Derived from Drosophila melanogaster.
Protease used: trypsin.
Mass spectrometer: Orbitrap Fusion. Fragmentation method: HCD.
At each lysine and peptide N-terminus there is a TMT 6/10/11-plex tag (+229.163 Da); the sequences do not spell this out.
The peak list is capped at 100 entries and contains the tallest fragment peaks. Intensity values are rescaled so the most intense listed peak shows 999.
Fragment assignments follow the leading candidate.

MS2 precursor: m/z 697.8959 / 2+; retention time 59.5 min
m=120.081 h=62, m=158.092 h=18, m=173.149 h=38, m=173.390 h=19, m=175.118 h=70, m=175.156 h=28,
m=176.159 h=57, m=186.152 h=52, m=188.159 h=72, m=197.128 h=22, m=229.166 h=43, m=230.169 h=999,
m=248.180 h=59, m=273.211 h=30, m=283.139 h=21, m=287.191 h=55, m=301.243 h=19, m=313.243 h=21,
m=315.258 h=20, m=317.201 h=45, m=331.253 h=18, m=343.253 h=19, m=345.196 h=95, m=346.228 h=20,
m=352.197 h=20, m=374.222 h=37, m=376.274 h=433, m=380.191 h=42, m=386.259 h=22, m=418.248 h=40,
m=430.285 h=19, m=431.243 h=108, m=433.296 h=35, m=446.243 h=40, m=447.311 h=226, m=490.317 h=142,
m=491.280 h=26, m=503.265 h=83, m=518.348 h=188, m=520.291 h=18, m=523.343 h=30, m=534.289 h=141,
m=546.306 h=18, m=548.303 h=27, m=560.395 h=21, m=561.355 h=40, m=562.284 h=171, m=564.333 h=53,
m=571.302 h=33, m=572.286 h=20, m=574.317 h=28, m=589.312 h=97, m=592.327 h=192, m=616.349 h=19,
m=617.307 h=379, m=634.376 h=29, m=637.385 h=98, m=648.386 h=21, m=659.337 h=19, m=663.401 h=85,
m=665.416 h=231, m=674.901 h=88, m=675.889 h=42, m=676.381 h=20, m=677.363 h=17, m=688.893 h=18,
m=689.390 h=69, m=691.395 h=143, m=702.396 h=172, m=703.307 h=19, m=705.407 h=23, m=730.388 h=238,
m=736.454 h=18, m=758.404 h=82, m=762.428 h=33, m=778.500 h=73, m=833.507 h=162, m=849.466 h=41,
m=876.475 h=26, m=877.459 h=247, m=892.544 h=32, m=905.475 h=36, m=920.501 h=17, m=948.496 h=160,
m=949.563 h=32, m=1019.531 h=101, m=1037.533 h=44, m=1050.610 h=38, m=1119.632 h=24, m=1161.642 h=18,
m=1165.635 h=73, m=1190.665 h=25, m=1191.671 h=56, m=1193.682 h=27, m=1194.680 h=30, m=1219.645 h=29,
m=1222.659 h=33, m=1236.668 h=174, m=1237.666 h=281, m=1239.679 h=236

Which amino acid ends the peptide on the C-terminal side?
Lysine, K.

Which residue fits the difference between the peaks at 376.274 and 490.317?
The gap comes to 114.043. The residue that fits is asparagine (N), residue mass 114.043.

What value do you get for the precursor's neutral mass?
Evaluating 2 × (m/z − 1.00728) gives 1393.777 Da.

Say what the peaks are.
376.274 = y1 | 490.317 = y2 | 637.385 = y3 | 736.454 = y4 | 833.507 = y5 | 287.191 = b1 | 374.222 = b2 | 431.243 = b3 | 562.284 = b4 | 659.337 = b5 | 758.404 = b6 | 905.475 = b7 | 346.228 = a2 | 534.289 = a4 | 688.893 = p-H2O++ | 120.081 = immonium F | 230.169 = whole tag

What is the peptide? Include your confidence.
GSGMPVFNK
Certainty: 0.99

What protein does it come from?
DnaJ homolog, isoform C (DnaJ-H, M9PD23), residues 303 to 311 (shared; other genes: 1).

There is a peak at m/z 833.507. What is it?
Assignment for m/z 833.507: y5, i.e. the last 5 residues (PVFNK), charge 1+.

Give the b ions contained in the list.
b1, b2, b3, b4, b5, b6 and b7.

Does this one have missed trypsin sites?
Missed sites: 0.